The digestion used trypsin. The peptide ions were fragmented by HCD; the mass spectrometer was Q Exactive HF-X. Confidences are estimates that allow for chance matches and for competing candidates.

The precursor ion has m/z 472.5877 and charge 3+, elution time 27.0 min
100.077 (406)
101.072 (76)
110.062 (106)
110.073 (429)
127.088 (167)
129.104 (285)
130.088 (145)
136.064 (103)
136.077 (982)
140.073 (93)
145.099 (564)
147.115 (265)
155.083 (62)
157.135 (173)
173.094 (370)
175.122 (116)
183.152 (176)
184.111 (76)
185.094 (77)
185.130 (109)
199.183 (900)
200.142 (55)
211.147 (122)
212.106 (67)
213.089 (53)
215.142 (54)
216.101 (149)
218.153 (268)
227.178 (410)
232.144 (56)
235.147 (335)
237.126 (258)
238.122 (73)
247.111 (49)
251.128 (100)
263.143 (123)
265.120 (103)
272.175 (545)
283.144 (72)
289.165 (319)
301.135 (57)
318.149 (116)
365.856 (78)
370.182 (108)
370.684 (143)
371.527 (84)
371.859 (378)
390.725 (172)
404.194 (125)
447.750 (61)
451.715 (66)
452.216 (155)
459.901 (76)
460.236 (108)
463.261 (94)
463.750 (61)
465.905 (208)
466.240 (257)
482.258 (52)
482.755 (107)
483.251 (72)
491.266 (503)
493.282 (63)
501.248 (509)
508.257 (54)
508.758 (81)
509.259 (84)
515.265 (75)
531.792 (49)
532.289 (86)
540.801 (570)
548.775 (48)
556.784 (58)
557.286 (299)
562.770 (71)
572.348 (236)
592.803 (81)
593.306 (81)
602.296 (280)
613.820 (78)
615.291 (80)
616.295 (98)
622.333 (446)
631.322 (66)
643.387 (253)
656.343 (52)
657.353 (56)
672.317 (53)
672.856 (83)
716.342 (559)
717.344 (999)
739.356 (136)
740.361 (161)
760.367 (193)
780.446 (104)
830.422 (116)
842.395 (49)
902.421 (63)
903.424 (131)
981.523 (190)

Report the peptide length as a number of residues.
Residues: 14.

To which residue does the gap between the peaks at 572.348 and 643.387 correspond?
Observed difference: 71.039. Matching residue: alanine (A). Residue mass: 71.037.

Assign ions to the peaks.
110.073 [immonium H] | 129.104 [y1-H2O+] | 130.088 [y1-NH3+] | 136.077 [immonium Y] | 145.099 [a2+] | 147.115 [y1+] | 155.083 [b2-H2O+] | 173.094 [b2+] | 200.142 [y2-H2O+] | 218.153 [y2+] | 318.149 [b3-H2O+] | 390.725 [y8++] | 447.750 [y9++] | 482.258 [y10-H2O++] | 482.755 [y10-NH3++] | 491.266 [y10++] | 531.792 [y11-H2O++] | 532.289 [y11-NH3++] | 540.801 [y11++] | 572.348 [y6+] | 613.820 [y12-NH3++] | 622.333 [y12++] | 643.387 [y7+] | 672.856 [y13++] | 780.446 [y8+] | 981.523 [y10+]

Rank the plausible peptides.
ATYVSNHATGPVAK
Assignment confidence: firm, 99%

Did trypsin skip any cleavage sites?
Count: 0.

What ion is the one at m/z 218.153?
The annotation at m/z 218.153 is y2+, which stands for the last 2 residues (AK), charge 1+.

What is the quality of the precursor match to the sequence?
m/z calculated: 472.5808. Resulting error: +14.7 ppm.

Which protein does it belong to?
HAD-IIB family hydrolase (KII88_08985, A0AB35G104, Leuconostoc gelidum), residues 117 to 130; the same sequence is also encoded elsewhere (other genes: 1).